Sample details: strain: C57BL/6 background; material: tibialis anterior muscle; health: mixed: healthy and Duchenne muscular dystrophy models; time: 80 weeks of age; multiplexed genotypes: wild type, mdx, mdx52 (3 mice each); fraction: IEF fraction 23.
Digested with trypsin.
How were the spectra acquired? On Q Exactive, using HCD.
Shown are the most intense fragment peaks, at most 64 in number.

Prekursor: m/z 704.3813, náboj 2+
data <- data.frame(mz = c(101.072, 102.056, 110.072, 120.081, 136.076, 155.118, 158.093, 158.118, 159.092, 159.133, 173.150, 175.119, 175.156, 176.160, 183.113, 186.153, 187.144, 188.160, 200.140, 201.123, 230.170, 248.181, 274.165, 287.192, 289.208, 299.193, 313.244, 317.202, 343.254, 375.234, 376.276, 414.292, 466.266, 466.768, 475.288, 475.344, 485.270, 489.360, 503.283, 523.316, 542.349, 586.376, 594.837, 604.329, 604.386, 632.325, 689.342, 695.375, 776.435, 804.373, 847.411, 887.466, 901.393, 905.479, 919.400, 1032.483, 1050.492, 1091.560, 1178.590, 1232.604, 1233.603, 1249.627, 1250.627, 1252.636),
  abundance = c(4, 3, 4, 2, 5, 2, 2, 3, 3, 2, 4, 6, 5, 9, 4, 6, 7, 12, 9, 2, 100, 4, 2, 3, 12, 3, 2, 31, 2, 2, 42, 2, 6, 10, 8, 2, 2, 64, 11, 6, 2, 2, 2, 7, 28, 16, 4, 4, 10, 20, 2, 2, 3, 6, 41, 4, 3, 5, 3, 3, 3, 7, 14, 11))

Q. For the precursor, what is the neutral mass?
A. With 1.00728 as the proton mass, (m/z − 1.00728) × 2 = 1406.748 Da.

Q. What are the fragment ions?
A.
230.170: intact tag
489.360: y2
376.276: y1
919.400: b6
317.202: b1
604.386: y3
804.373: b5
632.325: b3
289.208: a1
503.283: b2
776.435: y5
475.288: a2
604.329: a3
905.479: y6
1091.560: y7
695.375: parent-H2O^2
689.342: b4
1032.483: b7
901.393: b6-H2O
159.092: imm W
102.056: imm E
887.466: y6-H2O
485.270: b2-H2O
586.376: y3-H2O

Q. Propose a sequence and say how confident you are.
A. (tmt)-SWEGDDIK(tmt) (confidence 0.99)

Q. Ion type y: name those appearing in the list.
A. y1, y2, y3, y5, y6 and y7.

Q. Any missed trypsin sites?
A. No site was missed.

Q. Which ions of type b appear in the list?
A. b1, b2, b3, b4, b5, b6 and b7.

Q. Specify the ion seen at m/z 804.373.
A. Peak m/z 804.373 -> b5: the first 5 residues (SWEGD), charge 1+.